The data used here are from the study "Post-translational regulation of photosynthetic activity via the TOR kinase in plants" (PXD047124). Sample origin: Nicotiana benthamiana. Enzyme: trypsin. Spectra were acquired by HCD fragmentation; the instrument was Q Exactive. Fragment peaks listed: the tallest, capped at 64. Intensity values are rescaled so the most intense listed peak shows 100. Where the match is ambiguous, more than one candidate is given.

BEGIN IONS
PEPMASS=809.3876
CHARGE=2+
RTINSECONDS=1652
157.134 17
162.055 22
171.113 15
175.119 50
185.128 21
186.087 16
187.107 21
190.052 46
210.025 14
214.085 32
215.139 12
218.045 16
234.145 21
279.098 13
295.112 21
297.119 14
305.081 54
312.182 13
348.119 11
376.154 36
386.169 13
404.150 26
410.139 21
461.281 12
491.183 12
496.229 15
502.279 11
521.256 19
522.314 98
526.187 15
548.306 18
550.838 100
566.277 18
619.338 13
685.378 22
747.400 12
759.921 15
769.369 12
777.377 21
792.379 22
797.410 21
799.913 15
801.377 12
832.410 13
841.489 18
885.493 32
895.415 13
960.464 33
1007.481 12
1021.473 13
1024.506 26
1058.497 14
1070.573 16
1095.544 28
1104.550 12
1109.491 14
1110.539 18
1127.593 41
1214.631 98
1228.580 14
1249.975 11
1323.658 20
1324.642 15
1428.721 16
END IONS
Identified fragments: 175.119 = y1, 522.314 = y4, 685.378 = y5, 885.493 = y7, 1070.573 = y9, 1127.593 = y10, 1214.631 = y11, 1428.721 = y13, 190.052 = b1, 305.081 = b2, 404.150 = b3, 491.183 = b4, 376.154 = a3
Shortlist:
- (ac)-M(ox)DVSGGQSLYPLHR (confidence 99%)
Formula: C69H108N20O23S; Precursor error: -0.6 ppm; Explained intensity: 37%; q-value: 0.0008; Neutral mass: 1616.761 Da; Order not fixed by the main ion series: G6-Q7, S8-L9, P11-H13